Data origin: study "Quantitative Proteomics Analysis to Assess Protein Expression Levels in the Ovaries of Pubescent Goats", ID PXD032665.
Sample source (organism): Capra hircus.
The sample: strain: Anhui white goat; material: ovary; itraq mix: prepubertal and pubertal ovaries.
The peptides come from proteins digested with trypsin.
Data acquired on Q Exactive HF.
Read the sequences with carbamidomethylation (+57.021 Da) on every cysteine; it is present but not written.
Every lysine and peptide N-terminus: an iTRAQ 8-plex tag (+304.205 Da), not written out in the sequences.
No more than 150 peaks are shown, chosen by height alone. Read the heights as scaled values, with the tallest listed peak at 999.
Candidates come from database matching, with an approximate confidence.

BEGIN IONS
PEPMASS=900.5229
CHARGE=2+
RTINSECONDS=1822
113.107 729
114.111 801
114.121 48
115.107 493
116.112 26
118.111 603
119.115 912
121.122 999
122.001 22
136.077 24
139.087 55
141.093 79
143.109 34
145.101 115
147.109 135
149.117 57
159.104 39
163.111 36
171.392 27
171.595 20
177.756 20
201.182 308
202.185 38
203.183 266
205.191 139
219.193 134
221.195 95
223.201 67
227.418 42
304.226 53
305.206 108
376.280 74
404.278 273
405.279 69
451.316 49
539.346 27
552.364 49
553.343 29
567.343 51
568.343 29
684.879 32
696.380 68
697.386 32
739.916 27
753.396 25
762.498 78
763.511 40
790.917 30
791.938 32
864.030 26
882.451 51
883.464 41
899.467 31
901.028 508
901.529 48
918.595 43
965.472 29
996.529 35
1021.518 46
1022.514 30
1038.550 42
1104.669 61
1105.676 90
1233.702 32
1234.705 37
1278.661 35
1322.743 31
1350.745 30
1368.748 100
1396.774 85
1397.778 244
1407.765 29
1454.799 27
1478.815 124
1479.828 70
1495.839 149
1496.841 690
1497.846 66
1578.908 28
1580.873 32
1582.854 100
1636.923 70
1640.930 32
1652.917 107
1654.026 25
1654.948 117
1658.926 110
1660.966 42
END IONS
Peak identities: {"113.107": "reporter", "114.111": "reporter", "114.121": "reporter", "115.107": "reporter", "116.112": "reporter", "118.111": "reporter", "119.115": "reporter", "121.122": "reporter", "136.077": "immonium Y", "376.280": "a1", "404.278": "b1", "405.279": "b1 isotope", "451.316": "y1", "539.346": "a2", "552.364": "y2", "567.343": "b2", "568.343": "b2 isotope", "696.380": "b3", "697.386": "b3 isotope", "753.396": "b4", "762.498": "y4", "882.451": "b5", "918.595": "y5", "1021.518": "b6-NH3", "1022.514": "b6-NH3 isotope", "1038.550": "b6", "1104.669": "y7", "1233.702": "y8", "1234.705": "y8 isotope", "1396.774": "y9"}
Matches: {"VYEGERPLTK": "secure, 99%"}
PTMs: only the fixed ones
Elemental formula: C67[13C]14H134N20[15N]2O23
Theoretical neutral mass: 1799.0403 Da
Error: -5.0 ppm
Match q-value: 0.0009
From protein: Endoplasmic reticulum chaperone BIP (HSPA5, A0A8C2RB60)
Position in protein: 546-555
Species: Capra hircus
Measured neutral mass: 1799.031 Da
Order not fixed by the main ion series: P7-L8